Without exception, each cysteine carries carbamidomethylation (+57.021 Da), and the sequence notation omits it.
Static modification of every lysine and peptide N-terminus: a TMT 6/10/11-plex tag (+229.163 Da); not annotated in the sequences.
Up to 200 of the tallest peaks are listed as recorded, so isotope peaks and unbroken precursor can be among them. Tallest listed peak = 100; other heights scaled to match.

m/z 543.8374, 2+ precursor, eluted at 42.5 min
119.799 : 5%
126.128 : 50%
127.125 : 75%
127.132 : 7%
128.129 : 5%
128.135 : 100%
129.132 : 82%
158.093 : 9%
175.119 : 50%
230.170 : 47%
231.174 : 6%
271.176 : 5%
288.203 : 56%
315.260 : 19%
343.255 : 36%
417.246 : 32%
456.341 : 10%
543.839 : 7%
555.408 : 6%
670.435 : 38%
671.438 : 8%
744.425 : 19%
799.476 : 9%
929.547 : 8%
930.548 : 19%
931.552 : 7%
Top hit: IIVDELR, probability 60%; alternatively ILVDELR, probability 40%
These differ only by I and L, which have the same mass.
Measured neutral mass: 1085.660 Da
Identified fragments under the best match: y1 175.119; y2 288.203; y3 417.246; y6 744.425; b1 343.255; b2 456.341; b3 555.408; b4 670.435; b5 799.476; y1-NH3 158.093; y2-NH3 271.176; a1 315.260; prec++ 543.839; intact tag 230.170; tag reporter 126.128; tag reporter 127.125; tag reporter 127.132; tag reporter 128.129; tag reporter 128.135; tag reporter 129.132; intact tag isotope 231.174; b4 isotope 671.438

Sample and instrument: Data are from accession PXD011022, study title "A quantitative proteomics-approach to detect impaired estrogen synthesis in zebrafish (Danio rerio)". The sample originates from Danio rerio. Sample details: material: testis; time: 21 days exposure. The peptides result from digestion with trypsin. The measurements were made on Q Exactive.